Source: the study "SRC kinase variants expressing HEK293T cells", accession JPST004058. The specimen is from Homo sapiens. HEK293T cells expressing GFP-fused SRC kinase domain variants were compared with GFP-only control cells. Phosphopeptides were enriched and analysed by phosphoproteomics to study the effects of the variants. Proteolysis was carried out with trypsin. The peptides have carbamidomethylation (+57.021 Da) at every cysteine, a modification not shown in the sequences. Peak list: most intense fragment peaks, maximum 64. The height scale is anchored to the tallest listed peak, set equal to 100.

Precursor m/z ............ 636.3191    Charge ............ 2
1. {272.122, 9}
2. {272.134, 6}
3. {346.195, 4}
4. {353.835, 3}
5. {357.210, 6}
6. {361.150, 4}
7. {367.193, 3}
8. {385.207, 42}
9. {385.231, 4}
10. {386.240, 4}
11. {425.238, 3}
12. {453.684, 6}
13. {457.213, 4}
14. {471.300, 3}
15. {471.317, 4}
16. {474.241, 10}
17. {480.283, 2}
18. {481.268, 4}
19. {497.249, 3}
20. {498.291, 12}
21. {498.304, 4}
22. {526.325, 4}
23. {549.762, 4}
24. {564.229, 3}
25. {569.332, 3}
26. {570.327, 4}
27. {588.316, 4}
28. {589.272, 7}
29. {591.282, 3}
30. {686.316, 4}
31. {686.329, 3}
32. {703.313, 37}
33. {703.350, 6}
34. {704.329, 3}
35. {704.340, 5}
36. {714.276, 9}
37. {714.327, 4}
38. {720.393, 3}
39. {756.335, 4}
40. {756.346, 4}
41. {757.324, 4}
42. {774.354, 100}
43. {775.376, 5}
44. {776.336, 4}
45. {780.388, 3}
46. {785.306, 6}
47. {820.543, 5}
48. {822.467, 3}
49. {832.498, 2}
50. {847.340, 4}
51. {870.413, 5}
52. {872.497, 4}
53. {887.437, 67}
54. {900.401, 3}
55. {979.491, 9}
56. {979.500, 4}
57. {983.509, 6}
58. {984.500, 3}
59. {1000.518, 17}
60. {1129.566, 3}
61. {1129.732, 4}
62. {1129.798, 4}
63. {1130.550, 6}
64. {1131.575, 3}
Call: AAELFVET[+79.9663]IAK
Certainty: 85%
Other candidates: something unlisted 15%
Modifications: phosphorylation on T8 | Formula: C55H91N12O20P | Matched intensity: 29% | Bond coverage: 3 of 10 | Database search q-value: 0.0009 | Protein match: DNA polymerase epsilon subunit 4 (POLE4, Q9NR33)
Ions assigned:
272.122 b3
367.193 b4-H2O
385.207 b4
870.413 y7-NH3
887.437 y7
983.509 y8-NH3
1000.518 y8
1129.566 y9